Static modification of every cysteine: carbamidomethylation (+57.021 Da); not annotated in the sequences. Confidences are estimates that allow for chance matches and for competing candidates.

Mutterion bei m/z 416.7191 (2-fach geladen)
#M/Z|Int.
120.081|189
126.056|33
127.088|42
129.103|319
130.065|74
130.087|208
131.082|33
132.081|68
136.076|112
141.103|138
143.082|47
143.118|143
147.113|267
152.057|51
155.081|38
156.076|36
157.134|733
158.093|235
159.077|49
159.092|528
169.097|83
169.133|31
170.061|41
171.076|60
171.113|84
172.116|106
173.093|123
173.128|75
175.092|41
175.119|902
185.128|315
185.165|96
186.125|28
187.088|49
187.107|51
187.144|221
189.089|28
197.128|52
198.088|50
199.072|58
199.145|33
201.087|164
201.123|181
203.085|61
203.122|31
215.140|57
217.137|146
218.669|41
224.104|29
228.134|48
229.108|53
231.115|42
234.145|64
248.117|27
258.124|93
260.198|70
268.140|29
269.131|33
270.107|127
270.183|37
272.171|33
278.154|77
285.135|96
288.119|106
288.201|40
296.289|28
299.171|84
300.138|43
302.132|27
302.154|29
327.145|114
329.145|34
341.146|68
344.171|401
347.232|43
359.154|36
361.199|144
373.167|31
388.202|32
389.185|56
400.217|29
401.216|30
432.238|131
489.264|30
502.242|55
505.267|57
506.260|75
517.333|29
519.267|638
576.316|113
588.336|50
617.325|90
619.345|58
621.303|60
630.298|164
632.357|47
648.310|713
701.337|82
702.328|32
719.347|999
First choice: IAESAWR 99%
Modifications: none; Calculated mass: 831.4239 Da; Mass error: -0.3 ppm; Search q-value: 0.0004; Species: Proteus mirabilis; Order not fixed by the main ion series: none
What each peak is: 175.119 y1, 361.199 y2, 432.238 y3, 519.267 y4, 648.310 y5, 719.347 y6, 185.128 b2, 158.093 y1-17, 344.171 y2-17, 502.242 y4-17, 630.298 y5-18, 701.337 y6-18, 157.134 a2, 131.082 internal SA-28, 159.077 internal SA, 173.093 internal AE-28, 201.087 internal AE, 258.124 internal AW, 270.107 internal AES-18, 288.119 internal AES, 359.154 internal AESA, 159.092 Imm-W

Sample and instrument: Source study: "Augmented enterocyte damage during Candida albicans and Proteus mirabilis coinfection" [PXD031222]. Species in the dataset: Candida albicans and Proteus mirabilis HI4320. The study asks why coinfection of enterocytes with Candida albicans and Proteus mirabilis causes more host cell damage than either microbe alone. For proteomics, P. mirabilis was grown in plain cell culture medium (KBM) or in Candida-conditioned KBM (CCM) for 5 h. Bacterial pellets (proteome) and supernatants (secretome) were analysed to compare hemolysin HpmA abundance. Experimental condition: strain: HI4320; medium: KBM cell culture medium; treatment: none (unconditioned medium); time: 5 h. The peptides come from proteins digested with trypsin. The data come from Q Exactive HF.